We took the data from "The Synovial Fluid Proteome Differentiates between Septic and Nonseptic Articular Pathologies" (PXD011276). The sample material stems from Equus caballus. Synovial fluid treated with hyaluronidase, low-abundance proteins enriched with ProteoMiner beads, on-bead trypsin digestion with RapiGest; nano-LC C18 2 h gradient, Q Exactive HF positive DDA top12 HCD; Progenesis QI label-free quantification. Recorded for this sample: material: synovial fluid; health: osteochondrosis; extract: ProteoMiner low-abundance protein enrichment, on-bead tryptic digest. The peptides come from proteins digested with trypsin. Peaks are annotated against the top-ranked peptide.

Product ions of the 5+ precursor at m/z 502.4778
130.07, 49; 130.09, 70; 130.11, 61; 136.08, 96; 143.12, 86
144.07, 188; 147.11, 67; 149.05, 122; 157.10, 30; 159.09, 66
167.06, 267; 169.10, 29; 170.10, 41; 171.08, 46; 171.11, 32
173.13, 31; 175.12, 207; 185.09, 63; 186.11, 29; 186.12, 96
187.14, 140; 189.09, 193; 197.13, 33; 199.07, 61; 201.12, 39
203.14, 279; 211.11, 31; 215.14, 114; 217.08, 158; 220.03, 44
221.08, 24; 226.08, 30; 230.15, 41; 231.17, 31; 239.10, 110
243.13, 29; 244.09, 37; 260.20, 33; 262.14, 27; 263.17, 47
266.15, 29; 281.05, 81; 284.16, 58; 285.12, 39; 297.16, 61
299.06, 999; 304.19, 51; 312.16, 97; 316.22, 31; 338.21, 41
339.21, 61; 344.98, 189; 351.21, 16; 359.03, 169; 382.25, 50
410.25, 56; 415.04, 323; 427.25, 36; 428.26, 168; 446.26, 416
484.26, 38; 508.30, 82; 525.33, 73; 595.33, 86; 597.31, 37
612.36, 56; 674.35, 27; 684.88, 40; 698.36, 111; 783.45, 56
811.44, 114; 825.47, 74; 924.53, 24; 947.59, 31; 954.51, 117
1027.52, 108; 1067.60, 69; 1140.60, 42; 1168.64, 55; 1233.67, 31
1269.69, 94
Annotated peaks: 175.12: y1 | 189.09: a2 | 199.07: b2-H2O | 217.08: b2 | 263.17: y4 2+ | 266.15: VSP-H2O internal | 284.16: VSP internal | 297.16: PAQ internal | 312.16: b3-H2O | 351.21: PPR internal | 508.30: y4-NH3 | 525.33: y4 | 595.33: y5-NH3 | 612.36: y5 | 674.35: b6 | 684.88: y12 2+ | 825.47: y7 | 954.51: y8 | 1027.52: b10 | 1067.60: y9 | 1140.60: b11 | 1168.64: y10 | 1269.69: y11
Proposed sequence: DTLTSRPAQGIVTTLENVSPPRR
Confidence in the match: very high
PTMs: none
Calculated monoisotopic mass: 2507.3456 Da
Mass error: +2.8 ppm
Bonds covered: 12 of 22
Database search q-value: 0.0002
Source protein: Fibronectin (FN1, Q28377)
Position in protein: 1888-1910
Organism: Equus caballus
Measured neutral mass: 2507.353 Da
Residues whose order the peaks leave open: D1-T2, L3-R6, P7-G10, N17-V18, P20-R22